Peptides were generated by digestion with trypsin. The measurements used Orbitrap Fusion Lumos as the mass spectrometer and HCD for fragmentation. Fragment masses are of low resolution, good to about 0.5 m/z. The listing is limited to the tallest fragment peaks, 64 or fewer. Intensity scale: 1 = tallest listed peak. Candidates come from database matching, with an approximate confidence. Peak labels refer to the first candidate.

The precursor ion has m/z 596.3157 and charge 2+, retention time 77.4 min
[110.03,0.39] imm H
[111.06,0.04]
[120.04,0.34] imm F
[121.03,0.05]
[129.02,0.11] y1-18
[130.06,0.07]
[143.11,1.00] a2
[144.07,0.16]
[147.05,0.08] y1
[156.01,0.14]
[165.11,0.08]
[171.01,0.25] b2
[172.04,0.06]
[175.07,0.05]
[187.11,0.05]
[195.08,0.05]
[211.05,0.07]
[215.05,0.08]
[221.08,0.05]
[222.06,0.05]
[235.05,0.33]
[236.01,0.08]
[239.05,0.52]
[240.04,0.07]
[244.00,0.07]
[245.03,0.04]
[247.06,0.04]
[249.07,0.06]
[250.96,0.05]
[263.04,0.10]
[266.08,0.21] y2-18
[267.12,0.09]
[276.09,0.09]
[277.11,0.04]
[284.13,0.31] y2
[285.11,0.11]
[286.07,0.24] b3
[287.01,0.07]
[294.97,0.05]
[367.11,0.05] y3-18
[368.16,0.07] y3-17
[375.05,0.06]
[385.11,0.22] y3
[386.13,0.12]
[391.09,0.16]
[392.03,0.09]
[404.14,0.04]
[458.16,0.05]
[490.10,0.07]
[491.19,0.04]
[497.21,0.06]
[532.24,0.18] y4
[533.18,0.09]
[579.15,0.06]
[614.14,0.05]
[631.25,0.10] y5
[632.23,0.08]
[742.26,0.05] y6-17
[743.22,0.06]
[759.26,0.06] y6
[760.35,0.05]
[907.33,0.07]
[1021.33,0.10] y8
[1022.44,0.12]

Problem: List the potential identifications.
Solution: AVDFQVFTHK (0.99)

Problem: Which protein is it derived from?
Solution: Putative major head protein (ORF122, F1D1E5, Vibrio phage), residues 243 to 252.

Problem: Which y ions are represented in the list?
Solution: y1, y2, y3, y4, y5, y6 and y8.

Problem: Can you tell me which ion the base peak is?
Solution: The peak at m/z 143.11 comes from a2, that is, the first 2 residues (AV), charge 1+, minus CO.